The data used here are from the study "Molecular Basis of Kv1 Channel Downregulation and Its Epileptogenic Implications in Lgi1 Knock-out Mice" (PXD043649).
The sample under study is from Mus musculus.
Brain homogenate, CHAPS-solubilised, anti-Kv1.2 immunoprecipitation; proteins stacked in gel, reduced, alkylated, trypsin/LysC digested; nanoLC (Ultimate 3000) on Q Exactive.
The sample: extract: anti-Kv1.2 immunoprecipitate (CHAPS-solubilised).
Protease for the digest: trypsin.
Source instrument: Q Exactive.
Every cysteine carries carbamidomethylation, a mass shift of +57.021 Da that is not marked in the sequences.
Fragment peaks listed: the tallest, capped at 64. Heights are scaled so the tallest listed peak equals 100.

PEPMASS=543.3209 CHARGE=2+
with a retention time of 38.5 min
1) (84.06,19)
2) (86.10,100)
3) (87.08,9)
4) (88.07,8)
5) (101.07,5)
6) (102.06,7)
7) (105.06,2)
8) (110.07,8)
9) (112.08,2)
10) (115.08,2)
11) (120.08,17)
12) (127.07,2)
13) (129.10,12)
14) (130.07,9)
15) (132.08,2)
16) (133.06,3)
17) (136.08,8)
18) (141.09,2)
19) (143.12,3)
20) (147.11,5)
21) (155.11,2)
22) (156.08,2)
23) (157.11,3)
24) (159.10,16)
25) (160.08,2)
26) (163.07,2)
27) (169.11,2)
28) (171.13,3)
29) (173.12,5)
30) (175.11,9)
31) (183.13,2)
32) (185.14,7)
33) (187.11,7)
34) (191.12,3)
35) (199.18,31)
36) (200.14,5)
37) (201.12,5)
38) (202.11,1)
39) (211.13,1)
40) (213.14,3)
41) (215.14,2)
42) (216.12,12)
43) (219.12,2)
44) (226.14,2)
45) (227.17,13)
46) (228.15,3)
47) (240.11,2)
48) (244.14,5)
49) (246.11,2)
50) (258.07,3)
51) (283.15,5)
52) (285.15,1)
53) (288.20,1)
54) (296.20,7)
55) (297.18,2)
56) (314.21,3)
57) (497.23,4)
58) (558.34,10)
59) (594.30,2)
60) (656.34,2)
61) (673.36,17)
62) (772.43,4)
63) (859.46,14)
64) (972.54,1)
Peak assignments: 86.10 -> L/I immonium, 157.11 -> y(1)-H2O, 187.11 -> SV internal, 201.12 -> LS internal, 227.17 -> b(2), 288.20 -> y(2), 296.20 -> b(3)-H2O, 314.21 -> b(3), 558.34 -> y(5), 656.34 -> y(6)-NH3, 673.36 -> y(6), 772.43 -> y(7), 859.46 -> y(8), 972.54 -> y(9)
Interpretation: ILSVN[Deamidated]GVNLR (99%)
Modified residues: deamidation on N5
Calculated monoisotopic mass: 1084.6241 Da
Explained intensity: 41%
Protein: Disks large homolog 3 (Dlg3, P70175)
Organism: Mus musculus
Precursor neutral mass: 1084.627 Da